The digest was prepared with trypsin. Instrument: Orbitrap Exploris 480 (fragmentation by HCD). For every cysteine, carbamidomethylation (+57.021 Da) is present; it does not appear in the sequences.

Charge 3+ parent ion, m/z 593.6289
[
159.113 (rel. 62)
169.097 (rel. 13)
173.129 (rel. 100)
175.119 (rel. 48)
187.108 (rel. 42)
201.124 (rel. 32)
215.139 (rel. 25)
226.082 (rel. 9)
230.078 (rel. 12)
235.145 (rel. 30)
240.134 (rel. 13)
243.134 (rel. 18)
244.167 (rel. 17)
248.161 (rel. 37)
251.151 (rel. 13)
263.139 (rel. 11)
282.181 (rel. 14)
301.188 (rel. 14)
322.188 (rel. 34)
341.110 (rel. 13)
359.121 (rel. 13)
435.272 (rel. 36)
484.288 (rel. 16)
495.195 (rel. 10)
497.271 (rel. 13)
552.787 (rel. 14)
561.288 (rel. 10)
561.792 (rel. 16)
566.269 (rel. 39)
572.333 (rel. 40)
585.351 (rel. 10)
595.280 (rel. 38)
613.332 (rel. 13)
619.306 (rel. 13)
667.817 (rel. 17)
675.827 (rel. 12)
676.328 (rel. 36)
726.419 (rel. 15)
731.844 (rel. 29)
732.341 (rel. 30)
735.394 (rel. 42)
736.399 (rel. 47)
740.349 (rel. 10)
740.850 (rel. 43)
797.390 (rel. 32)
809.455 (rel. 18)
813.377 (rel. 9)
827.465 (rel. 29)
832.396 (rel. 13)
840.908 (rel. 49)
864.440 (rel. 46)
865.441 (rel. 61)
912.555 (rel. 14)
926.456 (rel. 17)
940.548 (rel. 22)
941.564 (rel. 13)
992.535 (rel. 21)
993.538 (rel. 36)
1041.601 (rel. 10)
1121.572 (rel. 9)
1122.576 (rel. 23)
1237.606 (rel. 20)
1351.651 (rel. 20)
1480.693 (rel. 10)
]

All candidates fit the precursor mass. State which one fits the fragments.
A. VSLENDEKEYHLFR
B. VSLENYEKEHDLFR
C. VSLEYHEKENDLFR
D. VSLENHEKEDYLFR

The answer is A, VSLENDEKEYHLFR. Matched b and y ions per candidate: 12 for A, 6 for B, 6 for C and 6 for D.

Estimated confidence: near certain, 99%
Identified fragments:
175.119  y1
322.188  y2
435.272  y3
572.333  y4
735.394  y5
864.440  y6
992.535  y7
1121.572  y8
561.288  y8 2+
675.827  y10 2+
740.349  y11 2+
187.108  b2
169.097  b2-H2O
282.181  b3-H2O
595.280  b10-H2O 2+
159.113  a2
341.110  int END-H2O
359.121  int END
Probable second peptide in the scan: RVLDELTLTK, charge 2, m/z 594.35; its peaks: y2 248.161, b4 484.288, b5 613.332, b6 726.419, b7 827.465, b8 940.548, b9 1041.601